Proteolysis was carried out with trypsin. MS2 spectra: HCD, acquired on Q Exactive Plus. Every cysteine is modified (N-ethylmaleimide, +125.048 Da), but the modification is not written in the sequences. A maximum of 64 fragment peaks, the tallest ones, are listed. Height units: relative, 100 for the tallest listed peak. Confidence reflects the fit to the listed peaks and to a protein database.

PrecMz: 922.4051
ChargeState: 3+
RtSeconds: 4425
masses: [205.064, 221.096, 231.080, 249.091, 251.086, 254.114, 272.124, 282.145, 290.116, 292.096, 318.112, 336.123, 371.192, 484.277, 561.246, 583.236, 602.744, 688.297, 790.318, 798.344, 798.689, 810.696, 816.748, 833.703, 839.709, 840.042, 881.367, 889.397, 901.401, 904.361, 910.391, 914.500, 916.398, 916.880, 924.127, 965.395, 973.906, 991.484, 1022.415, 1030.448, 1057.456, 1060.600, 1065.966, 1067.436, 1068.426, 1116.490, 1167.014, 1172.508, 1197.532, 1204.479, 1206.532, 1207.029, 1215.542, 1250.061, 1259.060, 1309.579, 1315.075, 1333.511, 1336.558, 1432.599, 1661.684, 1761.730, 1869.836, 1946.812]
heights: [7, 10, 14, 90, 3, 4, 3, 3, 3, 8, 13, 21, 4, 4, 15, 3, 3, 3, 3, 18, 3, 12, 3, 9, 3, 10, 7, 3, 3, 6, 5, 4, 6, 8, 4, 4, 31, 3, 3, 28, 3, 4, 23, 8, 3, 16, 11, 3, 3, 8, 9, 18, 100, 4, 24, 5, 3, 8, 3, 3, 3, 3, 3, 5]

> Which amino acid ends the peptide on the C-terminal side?
R = arginine.

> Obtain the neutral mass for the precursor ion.
With 1.00728 as the proton mass, (m/z − 1.00728) × 3 = 2764.193 Da.

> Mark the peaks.
y4: 561.246
y6: 790.318
y7: 904.361
y9: 1204.479
y9(2+): 602.744
y10: 1333.511
y11: 1432.599
y14: 1761.730
y14(2+): 881.367
y15(2+): 916.880
y16: 1946.812
y16(2+): 973.906
y17(2+): 1030.448
y18(2+): 1065.966
y19(2+): 1116.490
y20(2+): 1167.014
y21(2+): 1215.542
y21(3+): 810.696
y22(2+): 1259.060
y22(3+): 839.709
y23(2+): 1309.579
b2: 249.091
b3: 336.123
y4-18(2+): 272.124
y16-17(2+): 965.395
y18-17(2+): 1057.456
y21-18(2+): 1206.532
y21-17(2+): 1207.029
y22-18(2+): 1250.061
b2-18: 231.080
b3-18: 318.112
b7-18: 688.297
a2: 221.096
prec-18(3+): 916.398
int. PTTA: 371.192
int. PTTAI: 484.277

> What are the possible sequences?
1. M(ox)TSPTTAINATNNVEHYNNDCGTR | 99%